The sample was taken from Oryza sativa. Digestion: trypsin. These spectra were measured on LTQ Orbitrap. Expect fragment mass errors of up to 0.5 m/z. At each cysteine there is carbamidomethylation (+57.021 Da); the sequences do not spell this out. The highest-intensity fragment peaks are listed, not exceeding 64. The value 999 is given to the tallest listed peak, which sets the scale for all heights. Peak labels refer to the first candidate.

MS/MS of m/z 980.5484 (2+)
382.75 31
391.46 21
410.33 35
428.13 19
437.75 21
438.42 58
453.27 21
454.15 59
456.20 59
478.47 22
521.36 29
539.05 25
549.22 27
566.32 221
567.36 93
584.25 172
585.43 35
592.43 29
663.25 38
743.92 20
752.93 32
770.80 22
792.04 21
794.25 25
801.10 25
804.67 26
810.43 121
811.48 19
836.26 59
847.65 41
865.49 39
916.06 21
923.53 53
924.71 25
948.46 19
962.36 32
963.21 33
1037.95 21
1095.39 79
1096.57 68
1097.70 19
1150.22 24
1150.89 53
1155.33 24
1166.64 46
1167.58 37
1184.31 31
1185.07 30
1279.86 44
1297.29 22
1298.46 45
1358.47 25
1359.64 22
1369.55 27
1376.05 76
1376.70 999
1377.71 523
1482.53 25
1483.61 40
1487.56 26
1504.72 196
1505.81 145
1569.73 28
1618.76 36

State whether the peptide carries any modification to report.
No reportable modification.

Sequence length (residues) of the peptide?
19 residues.

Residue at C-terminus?
Lysine, i.e. K.

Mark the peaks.
592.43 y5; 810.43 y7 +FA; 923.53 y8 +I; 1166.64 y11 +ATA; 1376.70 y13 +PI; 1504.72 y14 +Q; 752.93 y14^2; 456.20 b5; 584.25 b6 +Q; 794.25 b8 +PI; 865.49 b9 +A; 1569.73 b16; 438.42 b5-H2O; 566.32 b6-H2O; 948.46 b10-H2O; 585.43 b6+i; 811.48 y7+i; 924.71 y8+i; 1167.58 y11+i; 1377.71 y13+i; 1505.81 y14+i

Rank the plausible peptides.
TGLALQPIATAIFANSPFK [99%]

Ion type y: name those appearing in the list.
y5, y7, y8, y11, y13 and y14.

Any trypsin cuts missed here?
No, none.